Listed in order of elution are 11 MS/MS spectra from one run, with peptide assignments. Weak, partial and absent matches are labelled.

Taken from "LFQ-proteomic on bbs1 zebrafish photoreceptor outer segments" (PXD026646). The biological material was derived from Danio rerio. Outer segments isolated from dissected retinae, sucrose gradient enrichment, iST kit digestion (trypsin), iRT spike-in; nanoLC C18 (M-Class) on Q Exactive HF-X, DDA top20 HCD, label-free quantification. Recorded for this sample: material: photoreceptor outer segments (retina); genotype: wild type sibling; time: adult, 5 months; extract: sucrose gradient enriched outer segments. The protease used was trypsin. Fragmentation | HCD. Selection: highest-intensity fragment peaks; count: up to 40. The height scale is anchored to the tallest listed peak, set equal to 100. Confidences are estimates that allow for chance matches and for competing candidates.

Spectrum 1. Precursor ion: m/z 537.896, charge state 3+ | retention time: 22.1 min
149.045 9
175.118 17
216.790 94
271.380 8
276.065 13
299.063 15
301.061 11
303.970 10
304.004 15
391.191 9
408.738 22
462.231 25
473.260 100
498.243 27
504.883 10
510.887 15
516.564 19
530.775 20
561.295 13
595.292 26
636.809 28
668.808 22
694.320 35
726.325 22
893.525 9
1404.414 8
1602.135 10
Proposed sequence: C(cam)DM(ox)EDERVVASER
ID confidence: almost certain, 99%
Competing matches: none found
Bond coverage: 10 of 12; From protein: Ras-related protein Rab-3 (rab3ab, Q5RGB5); Position in protein: 137-149
Labelled peaks: 175.118 [y1] | 391.191 [y3] | 462.231 [y4] | 561.295 [y5] | 408.738 [y7^2+] | 473.260 [y8^2+] | 530.775 [y9^2+] | 595.292 [y10^2+] | 668.808 [y11^2+] | 726.325 [y12^2+] | 276.065 [b2] | 636.809 [y11-CH4SO^2+] | 516.564 [precursor-CH4SO^3+]

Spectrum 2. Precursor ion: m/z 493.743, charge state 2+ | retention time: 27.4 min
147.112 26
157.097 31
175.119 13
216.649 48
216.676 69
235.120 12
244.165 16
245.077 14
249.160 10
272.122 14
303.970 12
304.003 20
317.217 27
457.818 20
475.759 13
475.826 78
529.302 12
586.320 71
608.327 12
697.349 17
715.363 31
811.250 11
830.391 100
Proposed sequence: GVDEGPDGLK
ID confidence: almost certain, 99%
Competing matches: none found
Bond coverage: 6 of 9
Labelled peaks: 147.112 [y1] | 317.217 [y3] | 529.302 [y5] | 586.320 [y6] | 715.363 [y7] | 830.391 [y8] | 157.097 [b2] | 272.122 [b3] | 697.349 [y7-H2O] | 245.077 [internal DE]

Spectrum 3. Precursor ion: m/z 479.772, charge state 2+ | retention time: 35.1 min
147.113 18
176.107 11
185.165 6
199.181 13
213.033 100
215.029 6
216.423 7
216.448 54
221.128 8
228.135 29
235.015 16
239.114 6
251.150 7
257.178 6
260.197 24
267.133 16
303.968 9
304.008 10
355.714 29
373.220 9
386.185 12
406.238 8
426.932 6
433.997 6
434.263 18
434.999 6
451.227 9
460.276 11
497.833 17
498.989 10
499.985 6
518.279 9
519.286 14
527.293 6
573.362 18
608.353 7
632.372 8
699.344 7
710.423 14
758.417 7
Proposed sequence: FTHLAELK
ID confidence: almost certain, 99%
Competing matches: none found
Bond coverage: 6 of 7; From protein: 2-oxoglutarate dehydrogenase-like, mitochondrial (ogdhl, E7FGK9); Position in protein: 984-991
Labelled peaks: 147.113 [y1] | 260.197 [y2] | 460.276 [y4] | 573.362 [y5] | 710.423 [y6] | 355.714 [y6^2+] | 406.238 [y7^2+] | 386.185 [b3] | 699.344 [b6] | 221.128 [a2]

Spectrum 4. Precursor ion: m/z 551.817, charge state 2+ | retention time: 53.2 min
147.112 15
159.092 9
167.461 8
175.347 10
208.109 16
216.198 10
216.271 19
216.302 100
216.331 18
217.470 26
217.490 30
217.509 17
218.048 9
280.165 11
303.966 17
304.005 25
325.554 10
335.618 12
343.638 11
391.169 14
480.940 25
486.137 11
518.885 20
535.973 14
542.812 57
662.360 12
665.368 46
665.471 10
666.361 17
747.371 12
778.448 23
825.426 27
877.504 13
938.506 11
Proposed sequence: QPVLGANYIK
ID confidence: highly likely, 90%
Competing matches: none found
Bond coverage: 4 of 9; From protein: WW domain-binding protein 2 (wbp2, F1QJX3); Position in protein: 84-93
Labelled peaks: 147.112 [y1] | 665.368 [y6] | 778.448 [y7] | 877.504 [y8] | 208.109 [b2-H2O] | 662.360 [b7-H2O] | 825.426 [b8-H2O] | 938.506 [b9-H2O] | 542.812 [precursor-H2O^2+]

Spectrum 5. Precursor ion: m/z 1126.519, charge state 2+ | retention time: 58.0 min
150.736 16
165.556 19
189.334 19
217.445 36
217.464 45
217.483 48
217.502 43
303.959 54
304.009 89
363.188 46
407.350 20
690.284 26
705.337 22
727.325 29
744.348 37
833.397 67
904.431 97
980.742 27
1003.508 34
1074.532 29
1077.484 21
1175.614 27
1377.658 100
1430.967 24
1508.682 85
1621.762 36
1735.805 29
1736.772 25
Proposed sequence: TTDQANLMSDTAVAGANEVSEK
ID confidence: highly likely, 90%
Competing matches: none found
Bond coverage: 9 of 21; From protein: Gamma1b-synuclein (sncga, Q568R9); Position in protein: 59-80
Labelled peaks: 363.188 [y3] | 705.337 [y6] | 833.397 [y8] | 904.431 [y9] | 1003.508 [y10] | 1074.532 [y11] | 1508.682 [y15] | 1621.762 [y16] | 1735.805 [y17] | 744.348 [b7] | 727.325 [b7-NH3]

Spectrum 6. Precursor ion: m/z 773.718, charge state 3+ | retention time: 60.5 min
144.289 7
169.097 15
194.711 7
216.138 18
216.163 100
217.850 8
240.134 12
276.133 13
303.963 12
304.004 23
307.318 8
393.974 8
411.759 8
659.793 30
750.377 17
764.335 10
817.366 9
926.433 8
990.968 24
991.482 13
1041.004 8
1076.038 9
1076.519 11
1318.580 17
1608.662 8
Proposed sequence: APAVESVVLYESEKPSDADQGK
ID confidence: about even, 60%
Competing matches: none of these, about even, 40%
Labelled peaks: 817.366 [y8] | 990.968 [y18^2+] | 1076.038 [y20^2+] | 169.097 [b2] | 240.134 [b3]

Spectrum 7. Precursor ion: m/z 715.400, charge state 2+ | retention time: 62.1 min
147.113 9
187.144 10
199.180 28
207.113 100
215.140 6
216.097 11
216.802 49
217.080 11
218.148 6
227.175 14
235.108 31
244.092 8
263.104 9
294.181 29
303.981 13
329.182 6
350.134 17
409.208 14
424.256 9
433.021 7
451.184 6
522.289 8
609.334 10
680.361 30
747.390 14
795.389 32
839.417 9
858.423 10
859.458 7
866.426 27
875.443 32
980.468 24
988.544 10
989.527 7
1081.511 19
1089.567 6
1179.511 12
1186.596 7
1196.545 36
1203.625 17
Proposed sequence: LLNTLQEEASIAK
ID confidence: almost certain, 99%
Competing matches: none found
Bond coverage: 7 of 12; From protein: Kinectin 1 (ktn1, E7F049); Position in protein: 390-402
Labelled peaks: 147.113 [y1] | 218.148 [y2] | 747.390 [y7] | 875.443 [y8] | 988.544 [y9] | 1089.567 [y10] | 1203.625 [y11] | 227.175 [b2] | 858.423 [y8-NH3] | 1186.596 [y11-NH3] | 424.256 [b4-H2O] | 199.180 [a2] | 329.182 [internal LNT]
Apparently also in the isolation window: SFDTNADGTLDFK [z=2] - 235.108 [b2] | 294.181 [y2] | 350.134 [b3] | 409.208 [y3] | 451.184 [b4] | 522.289 [y4] | 680.361 [y6] | 795.389 [y7] | 866.426 [y8] | 980.468 [y9] | 1081.511 [y10] | 1196.545 [y11]

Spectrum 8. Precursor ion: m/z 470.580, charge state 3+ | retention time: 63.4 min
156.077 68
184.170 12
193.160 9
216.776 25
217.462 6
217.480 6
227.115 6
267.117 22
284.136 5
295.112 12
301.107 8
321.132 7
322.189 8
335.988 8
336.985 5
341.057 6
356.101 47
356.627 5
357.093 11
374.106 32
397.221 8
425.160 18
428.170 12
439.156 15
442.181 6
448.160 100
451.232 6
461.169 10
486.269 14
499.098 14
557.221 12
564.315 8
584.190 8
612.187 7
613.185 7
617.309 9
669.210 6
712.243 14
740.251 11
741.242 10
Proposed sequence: RTLDMTQIEFR
ID confidence: highly likely, 90%
Competing matches: none found
Bond coverage: 5 of 10; From protein: Peripherin-2 (prph2b, Q6PBN3); Position in protein: 154-164
Labelled peaks: 322.189 [y2] | 451.232 [y3] | 564.315 [y4] | 486.269 [b4] | 617.309 [b5]

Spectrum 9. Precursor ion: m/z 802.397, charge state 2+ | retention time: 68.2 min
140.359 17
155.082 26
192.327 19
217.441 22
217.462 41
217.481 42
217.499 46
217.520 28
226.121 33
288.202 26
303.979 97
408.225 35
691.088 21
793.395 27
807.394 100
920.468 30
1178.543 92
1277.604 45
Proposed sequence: GPATVEELPSAFEEK
ID confidence: highly likely, 90%
Competing matches: none found
Bond coverage: 6 of 14; From protein: GAIP c-terminus interacting protein 1 (gipc1, Q6B337); Position in protein: 251-265
Labelled peaks: 807.394 [y7] | 920.468 [y8] | 1178.543 [y10] | 1277.604 [y11] | 155.082 [b2] | 226.121 [b3] | 408.225 [b5-H2O] | 793.395 [precursor-H2O^2+]

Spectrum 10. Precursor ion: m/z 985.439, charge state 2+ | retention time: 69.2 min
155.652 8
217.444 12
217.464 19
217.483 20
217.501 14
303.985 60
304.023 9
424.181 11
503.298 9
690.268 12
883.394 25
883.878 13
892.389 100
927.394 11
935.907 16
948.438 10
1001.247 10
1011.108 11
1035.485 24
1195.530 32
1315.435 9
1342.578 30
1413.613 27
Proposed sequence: VSPDGTAFC(cam)SGSWDNTLR
ID confidence: highly likely, 90%
Competing matches: none found
Bond coverage: 8 of 17; From protein: Guanine nucleotide-binding protein subunit beta-5b (gnb5b, Q6PBY0); Position in protein: 375-392
Labelled peaks: 503.298 [y4] | 948.438 [y8] | 1035.485 [y9] | 1195.530 [y10] | 1342.578 [y11] | 1413.613 [y12] | 892.389 [y16^2+] | 935.907 [y17^2+] | 883.394 [y16-H2O^2+] | 883.878 [y16-NH3^2+] | 927.394 [y17-NH3^2+]

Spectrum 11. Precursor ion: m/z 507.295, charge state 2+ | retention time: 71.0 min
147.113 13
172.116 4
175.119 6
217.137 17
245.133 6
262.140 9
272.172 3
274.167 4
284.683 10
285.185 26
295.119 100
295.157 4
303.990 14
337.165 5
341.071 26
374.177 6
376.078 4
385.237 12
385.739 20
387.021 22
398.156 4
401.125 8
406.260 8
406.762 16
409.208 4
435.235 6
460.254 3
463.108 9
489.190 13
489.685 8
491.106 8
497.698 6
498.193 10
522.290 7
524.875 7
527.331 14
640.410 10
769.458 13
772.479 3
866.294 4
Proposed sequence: MLELGVVPR
ID confidence: almost certain, 99%
Competing matches: none found
Bond coverage: 5 of 8; From protein: Rap1 GTPase-GDP dissociation stimulator 1-B (si:dkey-191g9.5, A0ACD6B6S8); Position in protein: 306-314
Labelled peaks: 175.119 [y1] | 272.172 [y2] | 527.331 [y5] | 640.410 [y6] | 769.458 [y7] | 385.237 [y7^2+] | 245.133 [b2] | 374.177 [b3] | 217.137 [a2]